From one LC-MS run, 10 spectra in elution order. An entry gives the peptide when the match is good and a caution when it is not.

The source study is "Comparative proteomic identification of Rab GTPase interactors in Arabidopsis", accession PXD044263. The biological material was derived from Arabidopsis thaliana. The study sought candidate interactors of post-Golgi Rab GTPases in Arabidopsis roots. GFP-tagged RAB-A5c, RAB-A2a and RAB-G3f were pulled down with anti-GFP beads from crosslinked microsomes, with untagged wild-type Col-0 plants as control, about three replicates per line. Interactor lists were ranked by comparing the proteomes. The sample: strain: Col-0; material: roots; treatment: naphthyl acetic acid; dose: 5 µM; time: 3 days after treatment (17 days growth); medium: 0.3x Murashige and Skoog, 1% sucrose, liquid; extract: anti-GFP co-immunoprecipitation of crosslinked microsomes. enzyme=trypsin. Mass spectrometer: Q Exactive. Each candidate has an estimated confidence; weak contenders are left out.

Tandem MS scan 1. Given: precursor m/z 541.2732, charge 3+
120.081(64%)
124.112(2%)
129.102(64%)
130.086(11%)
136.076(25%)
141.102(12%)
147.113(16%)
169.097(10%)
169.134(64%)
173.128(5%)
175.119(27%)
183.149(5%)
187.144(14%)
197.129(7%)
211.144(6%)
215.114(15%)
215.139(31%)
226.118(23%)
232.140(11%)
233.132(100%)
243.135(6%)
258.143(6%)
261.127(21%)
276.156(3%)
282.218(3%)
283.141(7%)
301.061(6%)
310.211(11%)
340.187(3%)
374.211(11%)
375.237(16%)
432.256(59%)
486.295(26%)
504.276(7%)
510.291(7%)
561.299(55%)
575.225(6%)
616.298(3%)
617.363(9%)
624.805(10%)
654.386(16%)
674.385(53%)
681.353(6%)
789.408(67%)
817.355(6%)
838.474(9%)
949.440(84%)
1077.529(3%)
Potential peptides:
1. M(+15.99)LIGNKC(+57.02)DLE(+57.02)SIR, 0.60
Peak annotations:
175.12,y1
197.13,b2-CH4SO
233.13,a2
261.13,b2
310.21,b3-CH4SO
374.21,b3
375.24,y3
561.30,y4
616.30,y10-NH3 2+
624.81,y10 2+
674.39,y5
681.35,y11 2+
789.41,y6
949.44,y7
1077.53,y8

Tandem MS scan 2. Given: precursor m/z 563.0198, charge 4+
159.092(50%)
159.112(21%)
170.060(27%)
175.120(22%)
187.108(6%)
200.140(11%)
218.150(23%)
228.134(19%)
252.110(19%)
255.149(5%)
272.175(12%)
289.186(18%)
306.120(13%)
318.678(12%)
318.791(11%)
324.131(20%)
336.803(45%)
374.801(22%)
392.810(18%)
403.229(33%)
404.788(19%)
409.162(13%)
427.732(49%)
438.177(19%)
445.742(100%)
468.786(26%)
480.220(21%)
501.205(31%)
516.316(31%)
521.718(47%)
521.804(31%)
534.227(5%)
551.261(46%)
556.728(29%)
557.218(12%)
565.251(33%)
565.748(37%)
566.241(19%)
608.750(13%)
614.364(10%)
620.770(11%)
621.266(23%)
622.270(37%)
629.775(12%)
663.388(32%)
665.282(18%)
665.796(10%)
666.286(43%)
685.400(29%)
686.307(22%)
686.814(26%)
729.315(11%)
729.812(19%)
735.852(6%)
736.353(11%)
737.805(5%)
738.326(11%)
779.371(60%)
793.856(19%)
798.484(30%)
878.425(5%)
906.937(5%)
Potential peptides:
1. LGEHNIDVLEGNEQFINAAK and a potassium ion in place of a proton (+37.956 Da), position not fixed by the fragments, 0.90
Peak annotations:
200.14,y2-H2O
218.15,y2
289.19,y3
306.12,GEH-H2O internal
324.13,GEH internal
403.23,y4
480.22,HNID internal
516.32,y5
534.23,b5-NH3
551.26,b5
565.25,y10 2+
565.75,y10 2+ iso1
620.77,y11-H2O 2+
621.27,y11-NH3 2+
629.78,y11 2+
663.39,y6
686.31,y12 2+
686.81,y12 2+ iso1
729.81,b13 2+
735.85,y13 2+
779.37,b7
793.86,b14 2+
878.43,b8
906.94,y16 2+

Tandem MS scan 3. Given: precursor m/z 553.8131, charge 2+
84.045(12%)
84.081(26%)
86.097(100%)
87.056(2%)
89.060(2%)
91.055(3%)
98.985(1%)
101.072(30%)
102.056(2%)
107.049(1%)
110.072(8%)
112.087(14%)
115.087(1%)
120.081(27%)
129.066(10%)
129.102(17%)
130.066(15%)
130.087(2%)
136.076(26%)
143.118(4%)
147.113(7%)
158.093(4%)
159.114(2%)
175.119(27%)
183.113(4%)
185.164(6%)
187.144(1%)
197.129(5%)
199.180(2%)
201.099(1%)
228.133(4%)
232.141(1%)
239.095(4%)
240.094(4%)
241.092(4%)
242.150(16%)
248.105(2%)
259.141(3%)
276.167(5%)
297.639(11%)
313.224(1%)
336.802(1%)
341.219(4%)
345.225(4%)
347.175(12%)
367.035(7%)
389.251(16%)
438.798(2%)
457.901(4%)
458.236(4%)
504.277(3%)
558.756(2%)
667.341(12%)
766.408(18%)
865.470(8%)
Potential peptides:
1. GALVVYDITR, 0.99
Peak annotations:
86.10,imm L/I
101.07,a2
112.09,imm R-NH3
129.07,b2
136.08,imm Y
158.09,y1-NH3
175.12,y1
242.15,b3
259.14,y2-NH3
276.17,y2
313.22,a4
341.22,b4
389.25,y3
504.28,y4
667.34,y5
766.41,y6

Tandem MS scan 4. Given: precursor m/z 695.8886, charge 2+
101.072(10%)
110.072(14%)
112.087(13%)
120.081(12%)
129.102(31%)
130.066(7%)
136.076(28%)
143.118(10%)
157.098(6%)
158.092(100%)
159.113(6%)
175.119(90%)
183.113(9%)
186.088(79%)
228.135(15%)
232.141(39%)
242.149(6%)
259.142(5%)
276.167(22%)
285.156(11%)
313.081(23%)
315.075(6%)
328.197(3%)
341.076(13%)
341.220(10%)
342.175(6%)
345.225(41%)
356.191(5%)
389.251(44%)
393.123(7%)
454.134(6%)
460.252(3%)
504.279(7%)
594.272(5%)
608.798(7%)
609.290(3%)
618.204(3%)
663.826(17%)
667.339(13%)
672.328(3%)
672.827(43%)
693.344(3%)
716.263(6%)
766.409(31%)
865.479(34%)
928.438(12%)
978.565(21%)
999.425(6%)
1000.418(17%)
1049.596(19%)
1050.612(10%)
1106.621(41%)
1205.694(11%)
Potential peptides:
1. (+57.02)-GAVGALVVYDITR, 0.70
Peak annotations:
112.09,imm R-NH3
129.10,VG-CO internal
136.08,imm Y
157.10,VG internal
158.09,a2
175.12,y1
186.09,b2
228.14,AVG internal
242.15,GAL internal
259.14,y2-NH3
276.17,y2
285.16,b3
341.22,VGAL internal
342.18,b4
389.25,y3
504.28,y4
667.34,y5
766.41,y6
865.48,y7
978.57,y8
1049.60,y9
1106.62,y10
1205.69,y11

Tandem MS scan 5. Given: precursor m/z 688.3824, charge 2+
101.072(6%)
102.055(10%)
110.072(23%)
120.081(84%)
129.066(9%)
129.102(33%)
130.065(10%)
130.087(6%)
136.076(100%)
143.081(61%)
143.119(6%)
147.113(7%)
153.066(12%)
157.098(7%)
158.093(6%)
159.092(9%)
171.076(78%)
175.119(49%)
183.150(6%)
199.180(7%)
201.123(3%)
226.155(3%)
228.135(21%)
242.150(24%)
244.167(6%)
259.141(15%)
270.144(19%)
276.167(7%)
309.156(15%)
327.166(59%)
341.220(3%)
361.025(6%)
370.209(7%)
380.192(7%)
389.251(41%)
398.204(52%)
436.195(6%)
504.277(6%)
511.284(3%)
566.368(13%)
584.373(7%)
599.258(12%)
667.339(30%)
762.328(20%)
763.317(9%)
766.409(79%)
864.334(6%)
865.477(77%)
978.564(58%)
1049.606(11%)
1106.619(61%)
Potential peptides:
1. (+42.01)-GAVGALVVYDITR, 0.85
Peak annotations:
101.07,GA-CO internal
129.07,GA internal
129.10,VG-CO internal
136.08,imm Y
143.08,a2
153.07,b2-H2O
157.10,VG internal
158.09,y1-NH3
171.08,b2
175.12,y1
228.14,AVG internal
242.15,a3
259.14,y2-NH3
270.14,b3
276.17,y2
309.16,b4-H2O
327.17,b4
341.22,VGAL internal
370.21,a5
380.19,b5-H2O
389.25,y3
398.20,b5
504.28,y4
511.28,b6
667.34,y5
766.41,y6
865.48,y7
978.56,y8
1049.61,y9
1106.62,y10

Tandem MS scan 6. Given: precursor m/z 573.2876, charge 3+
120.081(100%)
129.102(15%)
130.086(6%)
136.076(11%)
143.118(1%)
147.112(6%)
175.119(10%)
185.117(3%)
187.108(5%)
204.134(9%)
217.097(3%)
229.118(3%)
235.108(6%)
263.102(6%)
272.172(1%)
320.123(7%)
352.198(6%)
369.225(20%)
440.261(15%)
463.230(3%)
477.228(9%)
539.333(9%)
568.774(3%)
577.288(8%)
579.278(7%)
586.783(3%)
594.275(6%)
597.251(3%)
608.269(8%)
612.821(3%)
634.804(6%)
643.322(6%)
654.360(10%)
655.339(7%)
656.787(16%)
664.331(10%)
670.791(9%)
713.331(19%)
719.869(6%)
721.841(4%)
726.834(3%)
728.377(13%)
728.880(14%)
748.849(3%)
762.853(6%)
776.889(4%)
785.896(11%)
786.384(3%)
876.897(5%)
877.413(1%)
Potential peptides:
1. FDGILGLGFQEISVGK with a calcium ion in place of two protons (+37.947 Da) (unlocalised), 0.40
Peak annotations:
120.08,imm F
129.10,y1-H2O
130.09,y1-NH3
147.11,y1
187.11,y2-NH3
204.13,y2
235.11,a2
263.10,b2
320.12,b3
586.78,y11 2+
643.32,y12 2+
719.87,y14-NH3 2+
728.38,y14 2+
728.88,y14 2+ iso1
776.89,y15-H2O 2+
785.90,y15 2+

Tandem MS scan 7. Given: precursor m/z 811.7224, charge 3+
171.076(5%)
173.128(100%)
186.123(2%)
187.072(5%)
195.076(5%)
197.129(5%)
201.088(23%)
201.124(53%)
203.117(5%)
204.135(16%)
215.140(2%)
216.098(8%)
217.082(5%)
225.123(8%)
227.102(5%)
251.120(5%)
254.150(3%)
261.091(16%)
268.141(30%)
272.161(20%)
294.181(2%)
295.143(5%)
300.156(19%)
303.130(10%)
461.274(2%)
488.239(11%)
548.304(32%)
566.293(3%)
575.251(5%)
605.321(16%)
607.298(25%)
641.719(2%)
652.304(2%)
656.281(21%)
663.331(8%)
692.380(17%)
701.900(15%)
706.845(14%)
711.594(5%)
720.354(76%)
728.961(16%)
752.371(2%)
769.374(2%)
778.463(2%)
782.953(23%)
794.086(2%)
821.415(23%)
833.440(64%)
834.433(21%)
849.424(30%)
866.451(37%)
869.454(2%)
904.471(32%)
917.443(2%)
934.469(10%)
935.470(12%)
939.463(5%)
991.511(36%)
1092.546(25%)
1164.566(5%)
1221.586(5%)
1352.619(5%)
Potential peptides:
1. SLAESEGLFFMETSALD(+57.02)STNVK, 0.70
Peak annotations:
173.13,a2
187.07,EG internal
201.09,AE internal
201.12,b2
216.10,TN internal
217.08,ES internal
254.15,b3-H2O
261.09,ME internal
272.16,b3
295.14,FF internal
300.16,EGL internal
303.13,STN internal
461.27,y4
488.24,b5
548.30,y5
656.28,b7-H2O
720.35,y6
769.37,b8-H2O
833.44,y7
904.47,y8
934.47,b9
991.51,y9
1092.55,y10
1164.57,y21-H2O 2+
1221.59,y11
1352.62,y12

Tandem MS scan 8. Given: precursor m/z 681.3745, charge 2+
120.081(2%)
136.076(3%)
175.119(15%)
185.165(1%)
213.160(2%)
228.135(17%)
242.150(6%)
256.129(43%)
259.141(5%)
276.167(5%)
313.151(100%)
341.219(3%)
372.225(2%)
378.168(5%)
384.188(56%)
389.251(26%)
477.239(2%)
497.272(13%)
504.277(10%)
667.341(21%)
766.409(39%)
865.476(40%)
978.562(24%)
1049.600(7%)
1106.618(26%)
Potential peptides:
1. (+27.99)-GAVGALVVYDITR, 0.90
Peak annotations:
136.08,imm Y
175.12,y1
185.17,LV-CO internal
213.16,LV internal
228.14,a3
242.15,GAL internal
256.13,b3
259.14,y2-NH3
276.17,y2
313.15,b4
341.22,VGAL internal
372.23,y3-NH3
378.17,VYD internal
384.19,b5
389.25,y3
497.27,b6
504.28,y4
667.34,y5
766.41,y6
865.48,y7
978.56,y8
1049.60,y9
1106.62,y10

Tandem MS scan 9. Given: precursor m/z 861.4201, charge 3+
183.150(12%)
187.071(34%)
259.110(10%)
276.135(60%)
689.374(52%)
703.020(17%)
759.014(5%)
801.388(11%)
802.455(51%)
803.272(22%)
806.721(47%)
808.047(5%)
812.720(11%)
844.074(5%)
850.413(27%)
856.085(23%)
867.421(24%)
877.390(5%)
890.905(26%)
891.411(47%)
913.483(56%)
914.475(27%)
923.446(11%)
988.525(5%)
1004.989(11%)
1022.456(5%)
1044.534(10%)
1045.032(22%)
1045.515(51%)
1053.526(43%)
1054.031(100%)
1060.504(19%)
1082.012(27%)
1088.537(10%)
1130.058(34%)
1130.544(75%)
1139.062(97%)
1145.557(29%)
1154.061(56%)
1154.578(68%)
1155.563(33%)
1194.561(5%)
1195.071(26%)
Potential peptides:
1. FQGGSPYIYPLYGLGELPQAFAR with a potassium ion in place of a proton (+37.956 Da); the site is not settled, 0.40
Peak annotations:
259.11,b2-NH3
276.14,b2
689.37,y6
802.46,y7
850.41,b8
914.48,y16-H2O 2+
1004.99,y17 2+
1044.53,y18-H2O 2+
1045.03,y18-H2O 2+ iso1
1053.53,y18 2+
1054.03,y18 2+ iso1
1088.54,y19-NH3 2+
1145.56,y21-NH3 2+
1154.06,y21 2+

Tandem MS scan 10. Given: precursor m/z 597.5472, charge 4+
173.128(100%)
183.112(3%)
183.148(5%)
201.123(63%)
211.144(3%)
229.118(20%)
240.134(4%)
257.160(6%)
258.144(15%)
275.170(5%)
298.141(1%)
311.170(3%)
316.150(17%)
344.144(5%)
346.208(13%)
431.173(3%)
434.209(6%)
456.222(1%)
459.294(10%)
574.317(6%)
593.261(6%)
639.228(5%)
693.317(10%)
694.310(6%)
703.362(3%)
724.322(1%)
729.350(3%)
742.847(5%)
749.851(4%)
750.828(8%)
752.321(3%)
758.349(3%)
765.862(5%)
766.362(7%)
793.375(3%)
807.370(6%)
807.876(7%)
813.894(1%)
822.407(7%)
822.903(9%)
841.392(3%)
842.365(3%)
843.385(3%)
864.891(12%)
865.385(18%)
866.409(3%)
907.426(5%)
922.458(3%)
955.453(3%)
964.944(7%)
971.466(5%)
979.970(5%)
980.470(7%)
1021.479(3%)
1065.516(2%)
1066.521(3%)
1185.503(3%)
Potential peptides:
1. SLDLDSIIAEVKAQYEDIAQK with a calcium ion in place of two protons (+37.947 Da) (unlocalised), 0.90
Peak annotations:
173.13,a2
183.11,b2-H2O
201.12,b2
229.12,LD internal
257.16,y2-H2O
258.14,y2-NH3
275.17,y2
298.14,b3-H2O
316.15,b3
344.14,DLD internal
346.21,y3
431.17,DLDS internal
459.29,y4
574.32,y5
703.36,y6
765.86,y13 2+
766.36,y13 2+ iso1
813.89,y14-NH3 2+
822.41,y14 2+
822.90,y14 2+ iso1
866.41,y7
907.43,b16 2+
922.46,y16 2+
964.94,b17 2+
971.47,y17-NH3 2+
979.97,y17 2+
980.47,y17 2+ iso1
1021.48,b18 2+
1065.52,y9